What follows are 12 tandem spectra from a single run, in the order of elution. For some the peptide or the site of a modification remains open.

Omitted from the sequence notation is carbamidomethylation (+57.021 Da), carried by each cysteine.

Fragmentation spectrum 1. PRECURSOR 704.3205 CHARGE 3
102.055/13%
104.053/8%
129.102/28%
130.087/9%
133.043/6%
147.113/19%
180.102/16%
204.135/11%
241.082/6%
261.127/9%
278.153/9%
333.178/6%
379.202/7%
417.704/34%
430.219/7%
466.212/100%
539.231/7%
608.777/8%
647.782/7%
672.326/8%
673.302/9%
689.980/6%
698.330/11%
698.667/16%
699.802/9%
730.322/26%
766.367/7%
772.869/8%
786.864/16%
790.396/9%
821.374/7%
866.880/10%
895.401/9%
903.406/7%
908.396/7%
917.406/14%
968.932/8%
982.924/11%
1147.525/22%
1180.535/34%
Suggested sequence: GRGCQTRN(deam)GVEENICTMK
Confidence: very likely
Monoisotopic mass: 2109.9354 Da; Error: +2.0 ppm; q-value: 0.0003
Identified fragments: 147.113 y1+; 278.153 y2+; 379.202 y3+; 539.231 y4+; 766.367 y6+; 895.401 y7+; 1180.535 y10+; 466.212 b8++; 608.777 b11++; 673.302 b12++; 730.322 b13++; 786.864 b14++; 866.880 b15++; 917.406 b16++; 982.924 b17++; 129.102 y1-H2O+; 130.087 y1-NH3+; 261.127 y2-NH3+; 908.396 b16-H2O++; 102.055 imm E; 104.053 imm M; 133.043 imm C(cam)

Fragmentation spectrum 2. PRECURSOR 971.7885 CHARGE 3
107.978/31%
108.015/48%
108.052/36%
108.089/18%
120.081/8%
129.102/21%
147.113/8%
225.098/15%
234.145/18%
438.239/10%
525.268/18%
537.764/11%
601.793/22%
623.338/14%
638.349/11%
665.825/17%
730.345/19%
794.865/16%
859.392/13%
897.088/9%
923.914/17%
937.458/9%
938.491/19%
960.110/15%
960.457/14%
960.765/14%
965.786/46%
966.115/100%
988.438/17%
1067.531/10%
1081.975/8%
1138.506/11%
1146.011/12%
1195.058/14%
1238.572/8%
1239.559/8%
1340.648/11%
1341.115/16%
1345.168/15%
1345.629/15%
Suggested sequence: SHGGRKQGQ(deam)HQQEEEEEGGSVLSGFSK
Confidence: very likely
Lower-ranked matches: SHGGRKQ(deam)GQHQQEEEEEGGSVLSGFSK (long shot)
These differ only in where the modification sits.
Monoisotopic mass: 2912.3285 Da; Error: +5.2 ppm
Identified fragments for the leading candidate: 147.113 y1+; 234.145 y2+; 438.239 y4+; 525.268 y5+; 638.349 y6+; 938.491 y10+; 1067.531 y11+; 1081.975 y20++; 1146.011 y21++; 897.088 y25+++; 225.098 b2+; 623.338 b6+; 937.458 b9+; 537.764 b10++; 601.793 b11++; 665.825 b12++; 730.345 b13++; 794.865 b14++; 859.392 b15++; 923.914 b16++; 988.438 b17++; 1138.506 b21++; 1195.058 b22++; 1238.572 b23++; 129.102 y1-H2O+; 965.786 p-H2O+++; 966.115 p-NH3+++; 120.081 imm F

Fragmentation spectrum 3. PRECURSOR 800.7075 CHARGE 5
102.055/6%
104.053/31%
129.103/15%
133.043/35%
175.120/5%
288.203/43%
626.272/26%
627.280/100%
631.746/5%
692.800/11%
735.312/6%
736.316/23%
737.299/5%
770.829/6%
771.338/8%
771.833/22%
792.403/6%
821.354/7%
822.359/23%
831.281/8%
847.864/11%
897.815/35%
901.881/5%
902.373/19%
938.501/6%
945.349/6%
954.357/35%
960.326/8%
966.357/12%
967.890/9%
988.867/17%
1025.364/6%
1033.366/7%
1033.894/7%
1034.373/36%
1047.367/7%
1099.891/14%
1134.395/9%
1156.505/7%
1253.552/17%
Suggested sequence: SDHSSSDDESSKPCCDLCMCTAS(-h2o)M(ox)PPQCHCADIR
Confidence: toss-up
Identified fragments: 175.120 y1+; 288.203 y2+; 1156.505 y9+; 1253.552 y10+; 627.280 y10++; 735.312 y12++; 770.829 y13++; 821.354 y14++; 831.281 b8+; 960.326 b9+; 1047.367 b10+; 1134.395 b11+; 631.746 b12++; 897.815 b16++; 954.357 b17++; 1034.373 b18++; 1099.891 b19++; 945.349 b17-H2O++; 1025.364 b18-H2O++; 102.055 imm E; 104.053 imm M; 133.043 imm C(cam)

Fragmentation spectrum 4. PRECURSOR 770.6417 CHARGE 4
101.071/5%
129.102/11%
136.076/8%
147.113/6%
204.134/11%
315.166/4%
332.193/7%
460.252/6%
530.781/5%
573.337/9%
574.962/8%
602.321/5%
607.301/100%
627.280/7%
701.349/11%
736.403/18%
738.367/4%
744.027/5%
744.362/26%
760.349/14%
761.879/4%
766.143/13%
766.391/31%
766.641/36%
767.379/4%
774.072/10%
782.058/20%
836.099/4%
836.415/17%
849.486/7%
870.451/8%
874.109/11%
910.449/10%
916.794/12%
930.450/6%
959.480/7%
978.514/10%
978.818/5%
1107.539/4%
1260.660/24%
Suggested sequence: CTLNRN(deam)ALRRPSYTN(deam)GPQEIYIQQGK
Confidence: toss-up
Lower-ranked matches: CTLN(deam)RNALRRPSYTN(deam)GPQEIYIQQGK (long shot)
These differ only in where the modification sits.
Identified fragments for the leading candidate: 147.113 y1+; 204.134 y2+; 332.193 y3+; 460.252 y4+; 573.337 y5+; 736.403 y6+; 849.486 y7+; 978.514 y8+; 602.321 y10++; 1260.660 y11+; 774.072 y20+++; 760.349 b6+; 910.449 b15++; 607.301 b15+++; 701.349 b18+++; 744.362 b19+++; 782.058 b20+++; 836.415 b21+++; 874.109 b22+++; 916.794 b23+++; 959.480 b24+++; 129.102 y1-H2O+; 315.166 y3-NH3+; 930.450 b16-NH3++; 1107.539 b19-NH3++; 766.143 p-H2O++++; 766.391 p-NH3++++; 101.071 imm Q; 136.076 imm Y; 766.641 p-NH3++++ iso1

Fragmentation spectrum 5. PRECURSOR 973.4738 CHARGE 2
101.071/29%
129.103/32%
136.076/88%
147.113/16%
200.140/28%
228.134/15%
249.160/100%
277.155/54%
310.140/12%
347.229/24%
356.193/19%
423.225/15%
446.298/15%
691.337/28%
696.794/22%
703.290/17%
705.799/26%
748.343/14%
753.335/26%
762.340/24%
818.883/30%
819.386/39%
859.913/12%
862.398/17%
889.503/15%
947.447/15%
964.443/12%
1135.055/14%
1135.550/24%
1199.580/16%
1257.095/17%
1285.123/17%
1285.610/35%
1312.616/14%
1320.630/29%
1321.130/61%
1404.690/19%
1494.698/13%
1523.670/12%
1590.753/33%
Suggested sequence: NLQGENEEE(me)DSGAIVTVK
Confidence: long shot
Lower-ranked matches: NLQGENE(me)EEDSGAIVTVK (long shot); NLQGENEE(me)EDSGAIVTVK (long shot)
These differ only in where the modification sits.
Identified fragments for the leading candidate: 147.113 y1+; 347.229 y3+; 446.298 y4+; 889.503 y9+; 1404.690 y13+; 1590.753 y15+; 859.913 y16++; 228.134 b2+; 356.193 b3+; 129.103 y1-H2O+; 200.140 a2+; 101.071 imm Q

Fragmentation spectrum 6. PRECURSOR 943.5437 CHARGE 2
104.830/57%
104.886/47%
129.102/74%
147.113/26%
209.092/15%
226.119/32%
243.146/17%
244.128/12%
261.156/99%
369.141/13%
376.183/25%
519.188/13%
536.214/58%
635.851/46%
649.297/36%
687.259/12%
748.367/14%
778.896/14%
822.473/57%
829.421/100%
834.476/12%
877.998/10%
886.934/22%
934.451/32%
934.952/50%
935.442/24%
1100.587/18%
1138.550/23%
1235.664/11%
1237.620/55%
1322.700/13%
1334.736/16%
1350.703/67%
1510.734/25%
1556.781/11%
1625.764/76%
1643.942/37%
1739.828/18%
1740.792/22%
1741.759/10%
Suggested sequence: NKPLVVQFQK(me)VDKESL
Confidence: long shot
Lower-ranked matches: NKPLVVQFQKVDK(me)ESL (long shot); NKPLVVQFQKVD(me)KESL (long shot); NKPLVVQFQKVDKE(me)SL (long shot)
These differ only in where the modification sits.
Identified fragments for the leading candidate: 1235.664 y10+; 1334.736 y11+; 1643.942 y14+; 822.473 y14++; 243.146 b2+; 834.476 b14++; 877.998 b15++; 226.119 b2-NH3+

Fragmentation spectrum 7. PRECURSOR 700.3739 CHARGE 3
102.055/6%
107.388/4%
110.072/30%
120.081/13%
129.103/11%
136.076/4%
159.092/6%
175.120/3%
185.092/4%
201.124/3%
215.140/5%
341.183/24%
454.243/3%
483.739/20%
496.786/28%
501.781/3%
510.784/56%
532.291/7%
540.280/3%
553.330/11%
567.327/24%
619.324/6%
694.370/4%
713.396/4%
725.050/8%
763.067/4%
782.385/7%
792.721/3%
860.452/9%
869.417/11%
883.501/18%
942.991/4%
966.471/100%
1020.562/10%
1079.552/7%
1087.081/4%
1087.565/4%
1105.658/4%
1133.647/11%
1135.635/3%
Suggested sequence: LTLNRN(deam)GLHLPSYSPYPR
Confidence: very likely
Lower-ranked matches: LTLN(deam)RNGLHLPSYSPYPR (long shot)
These differ only in where the modification sits.
Monoisotopic mass: 2098.0960 Da; Error: +1.9 ppm; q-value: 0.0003
Identified fragments for the leading candidate: 175.120 y1+; 532.291 y4+; 619.324 y5+; 782.385 y6+; 869.417 y7+; 966.471 y8+; 483.739 y8++; 1079.552 y9+; 540.280 y9++; 942.991 y16++; 215.140 b2+; 713.396 b6+; 883.501 b8+; 1020.562 b9+; 510.784 b9++; 1133.647 b10+; 567.327 b10++; 501.781 b9-H2O++; 1105.658 a10+; 694.370 p-H2O+++; 185.092 internal PS; 110.072 imm H; 136.076 imm Y

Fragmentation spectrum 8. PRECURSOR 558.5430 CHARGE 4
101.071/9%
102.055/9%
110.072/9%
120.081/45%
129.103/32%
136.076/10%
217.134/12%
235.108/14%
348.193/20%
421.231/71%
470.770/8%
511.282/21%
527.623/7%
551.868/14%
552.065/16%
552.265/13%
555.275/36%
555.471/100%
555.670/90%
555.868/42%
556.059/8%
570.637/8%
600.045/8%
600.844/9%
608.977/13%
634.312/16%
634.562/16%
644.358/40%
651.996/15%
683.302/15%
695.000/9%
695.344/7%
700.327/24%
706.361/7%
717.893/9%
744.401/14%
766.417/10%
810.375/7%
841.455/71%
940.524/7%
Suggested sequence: QVKN(deam)NN(deam)PFSFLVPPKESQR
Confidence: long shot
Lower-ranked matches: QVKN(deam)N(deam)NPFSFLVPPKESQR (long shot); QVKNN(deam)N(deam)PFSFLVPPKESQR (long shot); Q(deam)VKN(deam)NNPFSFLVPPKESQR (long shot)
These differ only in where the modification sits.
Identified fragments for the leading candidate: 744.401 y6+; 841.455 y7+; 421.231 y7++; 940.524 y8+; 470.770 y8++; 600.844 y10++; 644.358 y11++; 717.893 y12++; 766.417 y13++; 511.282 y13+++; 700.327 b6+; 683.302 b6-NH3+; 101.071 a1+; 348.193 internal SFL; 102.055 imm E; 120.081 imm F

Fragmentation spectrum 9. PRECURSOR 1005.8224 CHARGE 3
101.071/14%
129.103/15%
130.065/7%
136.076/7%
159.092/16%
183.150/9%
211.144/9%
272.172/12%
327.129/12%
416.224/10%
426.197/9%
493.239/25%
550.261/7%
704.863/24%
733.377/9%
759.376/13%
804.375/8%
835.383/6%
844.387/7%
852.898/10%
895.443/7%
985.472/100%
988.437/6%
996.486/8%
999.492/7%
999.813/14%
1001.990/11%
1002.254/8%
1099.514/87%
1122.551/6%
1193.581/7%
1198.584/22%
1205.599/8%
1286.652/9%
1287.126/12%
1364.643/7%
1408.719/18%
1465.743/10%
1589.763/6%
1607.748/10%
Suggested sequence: QSQVSELKYEGN(deam)WGPLVNPESQQGSPR
Confidence: likely
Lower-ranked matches: Q(deam)SQVSELKYEGNWGPLVNPESQQGSPR (long shot)
These differ only in where the modification sits.
Identified fragments for the leading candidate: 272.172 y2+; 416.224 y4+; 759.376 y7+; 985.472 y9+; 493.239 y9++; 1099.514 y10+; 550.261 y10++; 1198.584 y11+; 1408.719 y13+; 704.863 y13++; 1465.743 y14+; 733.377 y14++; 1122.551 y20++; 1287.126 y23++; 1364.643 b12+; 1607.748 b14+; 804.375 b14++; 852.898 b15++; 327.129 b3-NH3+; 426.197 b4-NH3+; 844.387 b15-NH3++; 101.071 a1+; 999.813 p-H2O+++; 183.150 internal PL-CO; 211.144 internal PL; 136.076 imm Y; 159.092 imm W

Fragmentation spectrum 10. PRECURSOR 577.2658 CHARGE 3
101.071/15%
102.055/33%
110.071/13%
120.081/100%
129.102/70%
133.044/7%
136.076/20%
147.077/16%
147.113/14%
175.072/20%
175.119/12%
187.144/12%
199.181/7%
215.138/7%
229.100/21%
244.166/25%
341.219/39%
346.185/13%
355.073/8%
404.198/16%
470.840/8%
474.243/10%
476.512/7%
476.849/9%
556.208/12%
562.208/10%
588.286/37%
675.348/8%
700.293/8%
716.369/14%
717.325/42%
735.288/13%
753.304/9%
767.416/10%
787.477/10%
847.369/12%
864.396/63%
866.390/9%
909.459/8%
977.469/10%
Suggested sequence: SSN(deam)SFQTLFENQNGR
Confidence: likely
Lower-ranked matches: SSNSFQ(deam)TLFENQNGR (long shot)
These differ only in where the modification sits.
Identified fragments for the leading candidate: 175.119 y1+; 346.185 y3+; 474.243 y4+; 588.286 y5+; 717.325 y6+; 864.396 y7+; 175.072 b2+; 753.304 b7+; 866.390 b8+; 700.293 y6-NH3+; 847.369 y7-NH3+; 735.288 b7-H2O+; 147.077 a2+; 187.144 internal TL-CO; 215.138 internal TL; 101.071 imm Q; 102.055 imm E; 120.081 imm F

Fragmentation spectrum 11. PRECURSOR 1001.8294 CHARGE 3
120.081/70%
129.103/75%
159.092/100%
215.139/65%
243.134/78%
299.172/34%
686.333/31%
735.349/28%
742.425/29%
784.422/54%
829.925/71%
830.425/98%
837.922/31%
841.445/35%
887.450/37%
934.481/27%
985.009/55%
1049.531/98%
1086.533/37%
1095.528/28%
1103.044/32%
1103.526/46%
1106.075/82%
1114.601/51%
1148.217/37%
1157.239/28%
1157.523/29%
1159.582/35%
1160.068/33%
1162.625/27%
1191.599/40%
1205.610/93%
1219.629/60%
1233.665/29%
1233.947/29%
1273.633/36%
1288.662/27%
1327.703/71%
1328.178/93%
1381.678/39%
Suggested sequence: IESEGGLIETW(ox)NPNNKPFQCAGVALSR
Confidence: long shot
Lower-ranked matches: IESEGGLIETWNP(ox)NNKPFQCAGVALSR (long shot)
These differ only in where the modification sits.
Identified fragments for the leading candidate: 1205.610 y11+; 829.925 y15++; 1103.044 y19++; 1159.582 y20++; 243.134 b2+; 686.333 b7+; 1157.523 b20-NH3++; 215.139 a2+; 299.172 internal AGVA; 120.081 imm F; 159.092 imm W; 830.425 y15++ iso1

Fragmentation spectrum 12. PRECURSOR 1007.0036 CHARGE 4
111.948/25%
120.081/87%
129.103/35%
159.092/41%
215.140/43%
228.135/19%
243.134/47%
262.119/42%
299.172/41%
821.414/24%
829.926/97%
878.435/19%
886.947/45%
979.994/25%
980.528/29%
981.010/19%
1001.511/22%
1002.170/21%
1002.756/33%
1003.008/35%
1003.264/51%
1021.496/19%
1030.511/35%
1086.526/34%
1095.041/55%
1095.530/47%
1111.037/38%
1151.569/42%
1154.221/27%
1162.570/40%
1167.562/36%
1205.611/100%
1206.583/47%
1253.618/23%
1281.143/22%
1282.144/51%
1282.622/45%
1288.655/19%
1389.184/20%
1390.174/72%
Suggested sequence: LNALKPD(-h2o)NRIESEGGFIETWNPNNKPFQCAGVALSR
Confidence: long shot
Lower-ranked matches: LNALKPDNRIES(-h2o)EGGFIETWNPNNKPFQCAGVALSR (long shot); LNALKPDNRIE(-h2o)SEGGFIETWNPNNKPFQCAGVALSR (long shot); LNALKPDNRIESE(-h2o)GGFIETWNPNNKPFQCAGVALSR (long shot)
These differ only in where the modification sits.
Identified fragments for the leading candidate: 1205.611 y11+; 829.926 y15++; 886.947 y16++; 979.994 y17++; 1030.511 y18++; 1095.041 y19++; 1151.569 y20++; 1253.618 y22++; 1282.144 y23++; 1390.174 y25++; 1162.570 y31+++; 228.135 b2+; 299.172 b3+; 821.414 y15-NH3++; 878.435 y16-NH3++; 1021.496 y18-H2O++; 1086.526 y19-NH3++; 1002.756 p-NH3++++; 215.140 internal IE-CO; 243.134 internal IE; 262.119 internal GGF; 120.081 imm F; 159.092 imm W; 1003.008 p-NH3++++ iso1; 1003.264 p-NH3++++ iso2

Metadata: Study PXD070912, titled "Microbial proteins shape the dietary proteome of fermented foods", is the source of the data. The sample: material: tempeh; extract: SDS lysate, S-Trap tryptic peptides. Proteolytic enzyme: trypsin. The instrument was Orbitrap Exploris 480, and the fragmentation method was HCD.